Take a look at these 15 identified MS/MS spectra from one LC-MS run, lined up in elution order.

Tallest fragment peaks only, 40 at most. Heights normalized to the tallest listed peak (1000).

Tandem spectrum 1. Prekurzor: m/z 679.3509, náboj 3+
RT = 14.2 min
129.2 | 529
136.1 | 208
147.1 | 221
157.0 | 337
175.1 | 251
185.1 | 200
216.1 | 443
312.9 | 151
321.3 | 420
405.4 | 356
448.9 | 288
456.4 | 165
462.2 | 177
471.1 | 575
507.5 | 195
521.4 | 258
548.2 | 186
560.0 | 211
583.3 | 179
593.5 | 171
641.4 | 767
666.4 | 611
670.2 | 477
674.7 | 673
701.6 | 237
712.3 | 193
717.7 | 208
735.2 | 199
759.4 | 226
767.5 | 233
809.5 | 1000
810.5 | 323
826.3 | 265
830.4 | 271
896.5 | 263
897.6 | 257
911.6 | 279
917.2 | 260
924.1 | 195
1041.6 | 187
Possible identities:
1. SQVKEGEGPEVSPAPSPGRK [90%]
Matched intensity: 42%
Cleavages seen: 7 of 19
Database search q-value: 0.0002
Order not fixed by the main ion series: S1-Q2, V3-E10, P15-R19
Marked peaks: 147.1 = y1, 641.4 = y6, 321.3 = y6²⁺, 712.3 = y7, 809.5 = y8, 405.4 = y8²⁺, 896.5 = y9, 448.9 = y9²⁺, 216.1 = b2, 1041.6 = b10, 521.4 = b10²⁺, 129.2 = y1-H2O, 810.5 = y8 M+1

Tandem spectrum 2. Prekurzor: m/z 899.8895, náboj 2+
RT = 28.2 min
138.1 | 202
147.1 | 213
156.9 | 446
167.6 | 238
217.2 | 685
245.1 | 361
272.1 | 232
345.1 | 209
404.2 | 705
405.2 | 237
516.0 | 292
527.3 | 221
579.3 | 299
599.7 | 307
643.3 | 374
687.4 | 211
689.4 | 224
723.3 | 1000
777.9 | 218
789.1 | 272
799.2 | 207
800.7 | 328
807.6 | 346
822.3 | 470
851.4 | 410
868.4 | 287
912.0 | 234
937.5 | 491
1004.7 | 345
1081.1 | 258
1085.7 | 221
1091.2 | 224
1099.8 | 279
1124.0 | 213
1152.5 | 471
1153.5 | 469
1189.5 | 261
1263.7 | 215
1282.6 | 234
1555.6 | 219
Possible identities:
1. MLGSEESQDVGSSEESK [90%]
Matched intensity: 34%
Cleavages seen: 7 of 16
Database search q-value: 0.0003
Order not fixed by the main ion series: M1-L2, G3-E6, S7-Q8, G11-S12, S13-S16
Marked peaks: 147.1 = y1, 579.3 = y5, 723.3 = y7, 822.3 = y8, 937.5 = y9, 1152.5 = y11, 777.9 = y15²⁺, 245.1 = b2, 345.1 = y3-H2O, 217.2 = a2

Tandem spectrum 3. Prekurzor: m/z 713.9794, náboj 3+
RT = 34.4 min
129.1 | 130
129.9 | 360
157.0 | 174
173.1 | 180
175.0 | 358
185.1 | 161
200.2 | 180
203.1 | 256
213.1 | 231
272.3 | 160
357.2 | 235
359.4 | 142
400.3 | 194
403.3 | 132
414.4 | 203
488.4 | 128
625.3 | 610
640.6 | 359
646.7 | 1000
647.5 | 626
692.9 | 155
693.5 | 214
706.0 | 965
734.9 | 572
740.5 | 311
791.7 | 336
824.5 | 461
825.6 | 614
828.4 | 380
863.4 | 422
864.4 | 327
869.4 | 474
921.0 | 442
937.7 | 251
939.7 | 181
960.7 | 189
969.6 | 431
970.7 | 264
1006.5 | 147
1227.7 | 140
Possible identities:
1. TTPDGSIGEM(ox)EHPENEPAGR [99%]
Matched intensity: 50%
Cleavages seen: 10 of 19
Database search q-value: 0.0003
Order not fixed by the main ion series: G5-S6, E9-E11, P13-E16, P17-G19
Marked peaks: 175.0 = y1, 400.3 = y4, 869.4 = y8, 1006.5 = y9, 706.0 = y12²⁺, 734.9 = y13²⁺, 791.7 = y14²⁺, 863.4 = y16²⁺, 921.0 = y17²⁺, 969.6 = y18²⁺, 646.7 = y18³⁺, 203.1 = b2, 157.0 = y1-H2O, 185.1 = b2-H2O, 740.5 = b14-H2O²⁺, 272.3 = a3, 960.7 = y18-H2O²⁺ or y18-NH3²⁺

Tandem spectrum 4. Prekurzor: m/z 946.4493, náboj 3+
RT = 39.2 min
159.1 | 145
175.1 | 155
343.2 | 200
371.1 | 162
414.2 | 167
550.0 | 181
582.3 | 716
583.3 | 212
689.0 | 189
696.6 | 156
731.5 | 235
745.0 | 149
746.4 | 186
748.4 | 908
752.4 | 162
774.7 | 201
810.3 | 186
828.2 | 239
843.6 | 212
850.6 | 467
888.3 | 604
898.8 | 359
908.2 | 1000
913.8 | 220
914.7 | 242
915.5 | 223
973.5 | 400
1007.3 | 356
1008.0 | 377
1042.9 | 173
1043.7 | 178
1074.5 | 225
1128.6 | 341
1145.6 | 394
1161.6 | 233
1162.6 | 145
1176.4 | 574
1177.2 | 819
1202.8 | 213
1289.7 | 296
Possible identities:
1. RTLPNPPPEEASTGTQSTYSTMGTASR [90%]
Matched intensity: 29%
Cleavages seen: 7 of 26
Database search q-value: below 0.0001
Order not fixed by the main ion series: R1-L3, P4-N5, P6-Q16, S20-S26
Marked peaks: 175.1 = y1, 810.3 = y8, 973.5 = y9, 1074.5 = y10, 1161.6 = y11, 1128.6 = y22²⁺, 371.1 = b3, 582.3 = b5, 343.2 = a3, 774.7 = y15²⁺ or b15²⁺, 1202.8 = b23²⁺ or b11, 1289.7 = y12 or b12, 583.3 = b5 M+1, 1162.6 = y11 M+1

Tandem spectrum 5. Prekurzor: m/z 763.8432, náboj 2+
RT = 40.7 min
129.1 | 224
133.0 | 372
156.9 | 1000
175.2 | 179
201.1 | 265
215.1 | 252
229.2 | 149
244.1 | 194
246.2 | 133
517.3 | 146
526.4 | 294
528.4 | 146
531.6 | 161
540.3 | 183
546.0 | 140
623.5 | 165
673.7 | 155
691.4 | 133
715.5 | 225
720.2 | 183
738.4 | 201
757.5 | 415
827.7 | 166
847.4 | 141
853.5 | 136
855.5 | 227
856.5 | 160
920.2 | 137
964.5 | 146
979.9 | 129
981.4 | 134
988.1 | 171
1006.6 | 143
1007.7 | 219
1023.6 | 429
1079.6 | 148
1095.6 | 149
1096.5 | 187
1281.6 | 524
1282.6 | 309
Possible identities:
1. KLAEMYGGNDSDLN [90%]
Matched intensity: 22%
Cleavages seen: 4 of 13
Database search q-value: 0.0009
Order not fixed by the main ion series: K1-N9, S11-D12
Marked peaks: 133.0 = y1, 246.2 = y2, 964.5 = b9, 1079.6 = b10, 540.3 = b10²⁺, 1281.6 = b12, 229.2 = y2-NH3, 1282.6 = b12 M+1

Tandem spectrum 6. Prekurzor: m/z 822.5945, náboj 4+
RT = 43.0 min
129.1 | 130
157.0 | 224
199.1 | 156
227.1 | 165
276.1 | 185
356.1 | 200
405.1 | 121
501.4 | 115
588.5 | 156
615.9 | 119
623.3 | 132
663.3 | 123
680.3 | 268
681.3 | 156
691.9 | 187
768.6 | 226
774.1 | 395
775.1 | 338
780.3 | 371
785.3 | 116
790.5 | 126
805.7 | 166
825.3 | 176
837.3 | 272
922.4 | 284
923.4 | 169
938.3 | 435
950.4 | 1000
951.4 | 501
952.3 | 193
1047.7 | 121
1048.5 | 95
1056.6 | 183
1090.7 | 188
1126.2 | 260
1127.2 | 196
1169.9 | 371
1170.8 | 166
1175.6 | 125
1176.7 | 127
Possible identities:
1. MERMDSSLPEEEEDEDKEAVNGSGSMETR [90%]
Matched intensity: 56%
Cleavages seen: 10 of 28
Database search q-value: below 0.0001
Order not fixed by the main ion series: M1-S7, P9-E10, E11-D14, E15-E18, N21-S23, S25-E27, T28-R29
Marked peaks: 276.1 = y2, 623.3 = y5, 680.3 = y6, 938.3 = y9, 805.7 = y15²⁺, 1056.6 = y19²⁺, 1169.9 = y21²⁺, 780.3 = y21³⁺, 837.3 = b7, 950.4 = b8, 1090.7 = b18²⁺, 1126.2 = b19²⁺, 1175.6 = b20²⁺, 922.4 = a8, 663.3 = b5 or y6-NH3, 681.3 = y6 M+1, 951.4 = b8 M+1

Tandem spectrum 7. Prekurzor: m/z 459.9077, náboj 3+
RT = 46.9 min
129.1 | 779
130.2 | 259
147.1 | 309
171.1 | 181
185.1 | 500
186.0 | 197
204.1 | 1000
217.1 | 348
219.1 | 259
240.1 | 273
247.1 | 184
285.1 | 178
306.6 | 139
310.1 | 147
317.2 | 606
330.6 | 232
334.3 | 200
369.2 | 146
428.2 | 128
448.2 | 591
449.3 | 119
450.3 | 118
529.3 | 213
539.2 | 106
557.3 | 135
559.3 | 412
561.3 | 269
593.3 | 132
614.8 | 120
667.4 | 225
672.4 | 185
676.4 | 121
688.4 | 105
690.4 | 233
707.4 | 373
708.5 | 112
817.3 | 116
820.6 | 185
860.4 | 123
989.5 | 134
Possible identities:
1. MEKEGLEIMIGK [99%]
Matched intensity: 48%
Cleavages seen: 9 of 11
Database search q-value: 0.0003
Order not fixed by the main ion series: M1-E2, G5-L6
Marked peaks: 147.1 = y1, 204.1 = y2, 317.2 = y3, 448.2 = y4, 561.3 = y5, 690.4 = y6, 860.4 = y8, 989.5 = y9, 559.3 = y10²⁺, 688.4 = b6, 817.3 = b7, 129.1 = y1-H2O, 614.8 = y11-H2O²⁺, 449.3 = y4 M+1

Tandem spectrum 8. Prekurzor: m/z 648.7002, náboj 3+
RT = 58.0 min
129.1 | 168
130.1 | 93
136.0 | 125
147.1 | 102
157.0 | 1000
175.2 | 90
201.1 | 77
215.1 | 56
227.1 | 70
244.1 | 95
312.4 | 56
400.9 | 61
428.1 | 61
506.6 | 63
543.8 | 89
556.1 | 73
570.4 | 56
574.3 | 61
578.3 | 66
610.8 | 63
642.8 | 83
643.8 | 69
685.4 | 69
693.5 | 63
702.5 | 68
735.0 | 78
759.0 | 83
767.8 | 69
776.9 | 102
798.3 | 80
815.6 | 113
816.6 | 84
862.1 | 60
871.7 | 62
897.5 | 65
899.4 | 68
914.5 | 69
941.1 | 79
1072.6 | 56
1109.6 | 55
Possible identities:
1. KQVEEALTMVIQADKIK [99%]
Matched intensity: 20%
Cleavages seen: 6 of 16
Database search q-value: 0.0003
Order not fixed by the main ion series: K1-L7, T8-M9, A13-I16
Marked peaks: 147.1 = y1, 574.3 = y5, 702.5 = y6, 815.6 = y7, 914.5 = y8, 798.3 = b7, 897.5 = y8-NH3, 129.1 = y1-H2O or b2²⁺, 642.8 = parent-H2O³⁺

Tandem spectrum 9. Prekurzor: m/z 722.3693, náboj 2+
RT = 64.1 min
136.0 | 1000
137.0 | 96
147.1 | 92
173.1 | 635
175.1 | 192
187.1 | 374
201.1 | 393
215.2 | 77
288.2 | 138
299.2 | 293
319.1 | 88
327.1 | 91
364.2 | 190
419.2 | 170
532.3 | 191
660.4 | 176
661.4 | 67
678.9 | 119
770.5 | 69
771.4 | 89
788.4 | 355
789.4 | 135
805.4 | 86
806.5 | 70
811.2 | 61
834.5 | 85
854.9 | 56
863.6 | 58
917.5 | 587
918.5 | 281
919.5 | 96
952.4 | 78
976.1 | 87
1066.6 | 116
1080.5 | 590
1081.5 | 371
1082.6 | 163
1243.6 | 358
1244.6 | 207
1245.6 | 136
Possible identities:
1. SLYYEQQLMLR [99%]
Matched intensity: 74%
Cleavages seen: 10 of 10
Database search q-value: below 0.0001
Order not fixed by the main ion series: none
Marked peaks: 175.1 = y1, 288.2 = y2, 419.2 = y3, 532.3 = y4, 660.4 = y5, 788.4 = y6, 917.5 = y7, 1080.5 = y8, 1243.6 = y9, 678.9 = y10²⁺, 201.1 = b2, 364.2 = b3, 770.5 = y6-H2O, 771.4 = y6-NH3, 173.1 = a2, 136.0 = immonium Y, 661.4 = y5 M+1, 789.4 = y6 M+1, 918.5 = y7 M+1, 1081.5 = y8 M+1, 1244.6 = y9 M+1

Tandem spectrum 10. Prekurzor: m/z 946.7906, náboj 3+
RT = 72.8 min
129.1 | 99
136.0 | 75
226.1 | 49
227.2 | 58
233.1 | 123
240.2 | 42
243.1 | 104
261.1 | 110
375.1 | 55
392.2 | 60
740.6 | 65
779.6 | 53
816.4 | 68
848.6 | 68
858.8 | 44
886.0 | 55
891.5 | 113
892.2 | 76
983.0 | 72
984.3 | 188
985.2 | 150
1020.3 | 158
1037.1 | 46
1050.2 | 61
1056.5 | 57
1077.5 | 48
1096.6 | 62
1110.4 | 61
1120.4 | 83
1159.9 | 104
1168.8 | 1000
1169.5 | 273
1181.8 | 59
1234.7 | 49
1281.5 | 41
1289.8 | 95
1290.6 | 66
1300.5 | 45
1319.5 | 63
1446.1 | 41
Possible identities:
1. FLNQPSLAWSSQPQSGRDDIYWSR [90%]
Matched intensity: 58%
Cleavages seen: 9 of 23
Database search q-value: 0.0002
Order not fixed by the main ion series: F1-L2, S6-L7, S10-Q12, P13-G16, R17-R24
Marked peaks: 1110.4 = y8, 740.6 = y12²⁺, 891.5 = y15²⁺, 984.3 = y16²⁺, 1020.3 = y17²⁺, 1120.4 = y19²⁺, 1168.8 = y20²⁺, 779.6 = y20³⁺, 1289.8 = y22²⁺, 261.1 = b2, 375.1 = b3, 243.1 = b2-H2O, 233.1 = a2, 1159.9 = y20-H2O²⁺ or y20-NH3²⁺, 136.0 = immonium Y

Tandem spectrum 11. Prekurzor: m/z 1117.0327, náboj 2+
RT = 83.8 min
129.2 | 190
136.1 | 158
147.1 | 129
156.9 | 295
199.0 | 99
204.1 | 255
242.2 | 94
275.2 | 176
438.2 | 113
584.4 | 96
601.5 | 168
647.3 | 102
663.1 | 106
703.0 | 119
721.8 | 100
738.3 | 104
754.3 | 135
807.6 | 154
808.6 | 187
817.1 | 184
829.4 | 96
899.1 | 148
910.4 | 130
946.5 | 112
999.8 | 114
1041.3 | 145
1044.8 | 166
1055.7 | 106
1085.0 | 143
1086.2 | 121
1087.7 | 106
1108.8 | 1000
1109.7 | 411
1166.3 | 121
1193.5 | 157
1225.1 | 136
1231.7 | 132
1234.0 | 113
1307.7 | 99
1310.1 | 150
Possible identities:
1. QMENEGRGFELLLDYYAGK [90%]
Matched intensity: 36%
Cleavages seen: 7 of 18
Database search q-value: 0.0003
Order not fixed by the main ion series: Q1-E10, L13-D14
Marked peaks: 147.1 = y1, 204.1 = y2, 275.2 = y3, 438.2 = y4, 601.5 = y5, 829.4 = y7, 1055.7 = y9, 703.0 = b12²⁺, 242.2 = b2-H2O, 1108.8 = parent-NH3²⁺, 136.1 = immonium Y

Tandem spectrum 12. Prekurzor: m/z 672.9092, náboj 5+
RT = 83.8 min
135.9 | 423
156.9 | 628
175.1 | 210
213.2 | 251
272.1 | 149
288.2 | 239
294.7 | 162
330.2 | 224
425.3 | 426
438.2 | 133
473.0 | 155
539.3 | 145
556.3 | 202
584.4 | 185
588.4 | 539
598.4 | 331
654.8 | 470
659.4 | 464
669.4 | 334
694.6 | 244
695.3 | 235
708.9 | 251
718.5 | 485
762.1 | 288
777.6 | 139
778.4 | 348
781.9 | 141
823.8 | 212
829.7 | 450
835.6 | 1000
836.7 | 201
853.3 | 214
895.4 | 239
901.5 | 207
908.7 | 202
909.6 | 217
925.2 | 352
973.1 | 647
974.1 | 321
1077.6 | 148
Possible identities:
1. TRGYDRDIAFIMDDFQHAMSDSEAYHLR [99%]
Matched intensity: 67%
Cleavages seen: 12 of 27
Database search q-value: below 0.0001
Order not fixed by the main ion series: T1-F10, M12-D14, F15-Q16, H17-A18, S20-D21, S22-E23
Marked peaks: 175.1 = y1, 288.2 = y2, 425.3 = y3, 213.2 = y3²⁺, 588.4 = y4, 294.7 = y4²⁺, 659.4 = y5, 330.2 = y5²⁺, 438.2 = y7²⁺, 1077.6 = y9, 539.3 = y9²⁺, 708.9 = y12²⁺, 598.4 = b10²⁺, 654.8 = b11²⁺, 835.6 = b14²⁺, 973.1 = b16²⁺, 718.5 = b18³⁺, 762.1 = b19³⁺, 829.7 = b21³⁺, 901.5 = b23³⁺, 925.2 = b24³⁺, 669.4 = parent-H2O⁵⁺, 135.9 = immonium Y

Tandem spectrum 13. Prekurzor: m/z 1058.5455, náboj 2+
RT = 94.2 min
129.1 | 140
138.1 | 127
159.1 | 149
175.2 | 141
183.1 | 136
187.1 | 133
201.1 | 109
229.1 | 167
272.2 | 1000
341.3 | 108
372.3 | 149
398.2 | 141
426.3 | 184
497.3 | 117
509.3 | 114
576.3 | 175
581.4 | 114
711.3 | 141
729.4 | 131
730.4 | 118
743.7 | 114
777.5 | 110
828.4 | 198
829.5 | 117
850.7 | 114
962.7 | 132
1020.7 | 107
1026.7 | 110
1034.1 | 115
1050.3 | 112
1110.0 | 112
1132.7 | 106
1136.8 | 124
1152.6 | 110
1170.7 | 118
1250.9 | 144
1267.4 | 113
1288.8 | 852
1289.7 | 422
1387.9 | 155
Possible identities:
1. APAWATMVPEPISALPPDPR [90%]
Matched intensity: 55%
Cleavages seen: 7 of 19
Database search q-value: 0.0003
Order not fixed by the main ion series: A1-W4, T6-M7, P9-L15, P16-D18
Marked peaks: 175.2 = y1, 272.2 = y2, 581.4 = y5, 1288.8 = y12, 1387.9 = y13, 426.3 = b4, 497.3 = b5, 729.4 = b7, 828.4 = b8, 711.3 = b7-H2O, 398.2 = a4, 159.1 = immonium W, 829.5 = b8 M+1, 1289.7 = y12 M+1

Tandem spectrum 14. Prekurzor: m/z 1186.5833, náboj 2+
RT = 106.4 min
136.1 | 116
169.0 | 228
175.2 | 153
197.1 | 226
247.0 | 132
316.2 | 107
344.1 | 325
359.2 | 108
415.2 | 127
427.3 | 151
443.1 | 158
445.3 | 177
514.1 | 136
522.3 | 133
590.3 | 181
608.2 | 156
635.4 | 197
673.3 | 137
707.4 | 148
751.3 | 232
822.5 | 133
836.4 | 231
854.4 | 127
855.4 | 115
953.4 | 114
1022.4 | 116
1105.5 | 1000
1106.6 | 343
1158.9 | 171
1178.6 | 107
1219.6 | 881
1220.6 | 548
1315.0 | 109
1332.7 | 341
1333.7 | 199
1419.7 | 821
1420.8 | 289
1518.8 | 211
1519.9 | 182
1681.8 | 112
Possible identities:
1. DMPVFTYVSINPNSGDIYALR [99%]
Matched intensity: 78%
Cleavages seen: 14 of 20
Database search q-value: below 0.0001
Order not fixed by the main ion series: D1-M2, P12-D16, A19-L20
Marked peaks: 175.2 = y1, 359.2 = y3, 522.3 = y4, 635.4 = y5, 1105.5 = y10, 1219.6 = y11, 1332.7 = y12, 1419.7 = y13, 1518.8 = y14, 1681.8 = y15, 247.0 = b2, 344.1 = b3, 443.1 = b4, 590.3 = b5, 854.4 = b7, 953.4 = b8, 673.3 = b6-H2O, 836.4 = b7-H2O, 1022.4 = b9-H2O, 316.2 = a3, 415.2 = a4, 136.1 = immonium Y, 1106.6 = y10 M+1, 1220.6 = y11 M+1, 1333.7 = y12 M+1, 1420.8 = y13 M+1, 1519.9 = y14 M+1

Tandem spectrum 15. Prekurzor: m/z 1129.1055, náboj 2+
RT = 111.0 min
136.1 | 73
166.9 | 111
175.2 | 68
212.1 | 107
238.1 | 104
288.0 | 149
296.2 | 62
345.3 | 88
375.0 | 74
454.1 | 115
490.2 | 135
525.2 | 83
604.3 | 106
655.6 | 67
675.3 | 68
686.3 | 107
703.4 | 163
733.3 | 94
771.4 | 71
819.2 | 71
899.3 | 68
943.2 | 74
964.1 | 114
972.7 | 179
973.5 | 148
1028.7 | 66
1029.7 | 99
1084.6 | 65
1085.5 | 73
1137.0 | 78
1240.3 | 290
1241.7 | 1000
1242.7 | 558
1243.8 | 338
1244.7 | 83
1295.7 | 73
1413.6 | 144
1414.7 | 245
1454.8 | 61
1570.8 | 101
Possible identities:
1. VTLPNYDNVPGNLMLSALGLR [90%]
Matched intensity: 43%
Cleavages seen: 7 of 20
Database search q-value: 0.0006
Order not fixed by the main ion series: V1-L3, P4-N5, Y6-D7, N8-V9, P10-L18
Marked peaks: 175.2 = y1, 288.0 = y2, 345.3 = y3, 1241.7 = y12, 1454.8 = y14, 972.7 = y18²⁺, 525.2 = b5, 296.2 = b3-H2O, 899.3 = b8-H2O, 1085.5 = a10, 136.1 = immonium Y, 1242.7 = y12 M+1

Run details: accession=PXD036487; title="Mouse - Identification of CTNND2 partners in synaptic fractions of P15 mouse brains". Sample origin: Mus musculus. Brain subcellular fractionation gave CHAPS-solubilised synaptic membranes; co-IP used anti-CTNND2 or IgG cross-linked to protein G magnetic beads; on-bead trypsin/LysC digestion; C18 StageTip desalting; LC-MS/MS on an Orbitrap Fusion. Sample conditions: strain: Swiss; material: brain synaptic membrane fraction; time: postnatal day 15. Digested with trypsin. MS/MS on Orbitrap Fusion, fragmentation by HCD. The fragment scans are low resolution (about ±0.5 m/z).